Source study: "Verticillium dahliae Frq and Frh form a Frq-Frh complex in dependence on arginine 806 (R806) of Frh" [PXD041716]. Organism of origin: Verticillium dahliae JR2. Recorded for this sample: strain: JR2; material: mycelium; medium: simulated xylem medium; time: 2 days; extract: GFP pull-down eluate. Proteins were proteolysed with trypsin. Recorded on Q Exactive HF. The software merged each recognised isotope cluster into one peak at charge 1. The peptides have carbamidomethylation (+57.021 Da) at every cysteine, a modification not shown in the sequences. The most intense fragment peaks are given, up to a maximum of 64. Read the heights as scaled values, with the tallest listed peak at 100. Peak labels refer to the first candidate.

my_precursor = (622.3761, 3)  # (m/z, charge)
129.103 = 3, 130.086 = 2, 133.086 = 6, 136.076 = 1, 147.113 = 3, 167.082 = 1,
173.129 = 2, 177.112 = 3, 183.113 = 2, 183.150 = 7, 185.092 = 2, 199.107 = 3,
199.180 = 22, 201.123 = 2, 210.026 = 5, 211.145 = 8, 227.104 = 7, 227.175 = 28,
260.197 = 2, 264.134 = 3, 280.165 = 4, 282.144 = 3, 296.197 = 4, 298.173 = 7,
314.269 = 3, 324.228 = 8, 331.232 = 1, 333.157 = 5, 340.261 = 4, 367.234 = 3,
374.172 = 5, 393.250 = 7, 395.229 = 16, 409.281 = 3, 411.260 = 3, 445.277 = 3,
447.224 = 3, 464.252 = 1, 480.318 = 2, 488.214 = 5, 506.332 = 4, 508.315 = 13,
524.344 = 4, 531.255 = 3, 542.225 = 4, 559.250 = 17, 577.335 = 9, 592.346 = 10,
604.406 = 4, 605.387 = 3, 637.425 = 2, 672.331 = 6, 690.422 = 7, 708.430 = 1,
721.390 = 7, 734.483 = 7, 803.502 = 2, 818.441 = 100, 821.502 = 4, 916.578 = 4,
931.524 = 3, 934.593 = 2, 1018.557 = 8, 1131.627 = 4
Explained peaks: y1 = 147.113, y2 = 260.197, y3 = 331.232, y4 = 445.277, y5 = 592.346, y6 = 721.390, y7 = 818.441, y8 = 931.524, y9 = 1018.557, b2 = 227.175, b3 = 340.261, b5 = 524.344, b7 = 734.483, b9 = 934.593, y1-H2O = 129.103, y1-NH3 = 130.086, b5-H2O = 506.332, a2 = 199.180, int(PS-H2O) = 167.082, int(LS-CO) = 173.129, int(LS-H2O) = 183.113, int(LP-CO) = 183.150, int(PS) = 185.092, int(PE-CO) = 199.107, int(LS) = 201.123, int(LP) = 211.145, int(PE) = 227.104, int(PSP-H2O) = 264.134, int(PSP) = 282.144, int(LLP) = 324.228, int(FNA) = 333.157, int(PEF) = 374.172, int(LPSP) = 395.229, int(LLPS) = 411.260, int(PEFN) = 488.214, int(PSPIL) = 508.315, int(PEFNA) = 559.250, int(PEFNAI) = 672.331
Leading candidate: LLLPSPILSIPEFNAIK [99%]
Chemical formula: C90H149N19O23; Calculated monoisotopic mass: 1864.1074 Da; Intensity explained: 77%; Observed mass: 1864.106 Da; Stretches of unproven order: P4-S5, P6-I7